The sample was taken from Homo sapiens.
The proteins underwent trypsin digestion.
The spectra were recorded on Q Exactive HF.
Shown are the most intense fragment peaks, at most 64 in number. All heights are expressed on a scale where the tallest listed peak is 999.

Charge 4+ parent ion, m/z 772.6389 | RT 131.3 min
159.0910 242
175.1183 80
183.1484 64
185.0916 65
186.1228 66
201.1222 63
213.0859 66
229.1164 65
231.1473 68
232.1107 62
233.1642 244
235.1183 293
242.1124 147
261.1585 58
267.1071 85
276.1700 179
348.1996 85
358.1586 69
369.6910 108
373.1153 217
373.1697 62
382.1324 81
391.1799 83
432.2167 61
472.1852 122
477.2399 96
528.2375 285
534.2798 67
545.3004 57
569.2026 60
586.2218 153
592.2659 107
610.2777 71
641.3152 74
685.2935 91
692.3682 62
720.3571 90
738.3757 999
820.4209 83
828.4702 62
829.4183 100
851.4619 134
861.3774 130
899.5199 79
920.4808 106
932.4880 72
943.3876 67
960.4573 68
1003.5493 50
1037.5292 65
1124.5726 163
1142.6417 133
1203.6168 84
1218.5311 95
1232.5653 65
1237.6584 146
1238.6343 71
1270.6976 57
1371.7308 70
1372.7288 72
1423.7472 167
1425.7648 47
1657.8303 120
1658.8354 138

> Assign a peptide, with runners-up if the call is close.
1) FKPDC(cam)VNVEEVLPHWLSWLPLHEDK (99%)

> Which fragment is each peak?
y3 391.1799 | y4 528.2375 | y5 641.3152 | y6 738.3757 | y6++ 369.6910 | y7 851.4619 | y8 1037.5292 | y9 1124.5726 | y10 1237.6584 | y11 1423.7472 | y13 1657.8303 | y13++ 829.4183 | b2 276.1700 | b7 861.3774 | b8 960.4573 | b10 1218.5311 | y3-H2O 373.1697 | y6-H2O 720.3571 | y13-H2O++ 820.4209 | int PD-CO 185.0916 | int LS 201.1222 | int PD 213.0859 | int VE 229.1164 | int PH 235.1183 | int HE 267.1071 | int LPH 348.1996 | int VEE 358.1586 | int PDC(cam) 373.1153 | int HED 382.1324 | int PDC(cam)V 472.1852 | int PLHE 477.2399 | int LPHW 534.2798 | int PDC(cam)VN 586.2218 | int PLHED 592.2659 | int PDC(cam)VNV 685.2935 | imm. W 159.0910 | y13 M+1 1658.8354